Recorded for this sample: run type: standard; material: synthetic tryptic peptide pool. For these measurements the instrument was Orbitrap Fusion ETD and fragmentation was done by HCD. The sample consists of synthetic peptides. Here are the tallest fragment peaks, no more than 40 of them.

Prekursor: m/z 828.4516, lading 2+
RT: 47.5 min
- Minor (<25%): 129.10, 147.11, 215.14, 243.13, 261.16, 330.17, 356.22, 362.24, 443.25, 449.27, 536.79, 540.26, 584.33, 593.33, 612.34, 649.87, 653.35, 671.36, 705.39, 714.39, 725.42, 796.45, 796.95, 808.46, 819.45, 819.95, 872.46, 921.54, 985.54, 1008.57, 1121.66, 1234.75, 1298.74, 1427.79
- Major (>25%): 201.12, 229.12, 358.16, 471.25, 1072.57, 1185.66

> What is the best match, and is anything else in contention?
DLEILSIM[Oxidation]LYSSKK (0.99)

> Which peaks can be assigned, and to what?
147.11 -> y(1) +K, 362.24 -> y(3) +SK, 449.27 -> y(4) +S, 612.34 -> y(5) +Y, 725.42 -> y(6) +L, 872.46 -> y(7) +M[Oxidation], 985.54 -> y(8) +I, 1072.57 -> y(9) +S, 536.79 -> y(9)++, 1185.66 -> y(10) +L, 593.33 -> y(10)++, 1298.74 -> y(11) +I, 649.87 -> y(11)++, 1427.79 -> y(12) +E, 714.39 -> y(12)++, 229.12 -> b(2) +DL, 358.16 -> b(3) +E, 471.25 -> b(4) +I, 584.33 -> b(5) +L, 671.36 -> b(6) +S, 129.10 -> y(1)-H2O, 808.46 -> y(7)-CH4SO, 921.54 -> y(8)-CH4SO, 1008.57 -> y(9)-CH4SO, 1121.66 -> y(10)-CH4SO, 1234.75 -> y(11)-CH4SO, 705.39 -> y(12)-H2O++, 653.35 -> b(6)-H2O, 201.12 -> a(2), 330.17 -> a(3), 443.25 -> a(4), 796.45 -> prec-CH4SO++, 819.45 -> prec-H2O++, 215.14 -> internal-LE-CO, 243.13 -> internal-LE, 356.22 -> internal-LEI, 796.95 -> prec-CH4SO++ 13C, 819.95 -> prec-H2O++ 13C

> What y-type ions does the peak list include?
y1, y3, y4, y5, y6, y7, y8, y9, y10, y11 and y12.

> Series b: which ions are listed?
b2, b3, b4, b5 and b6.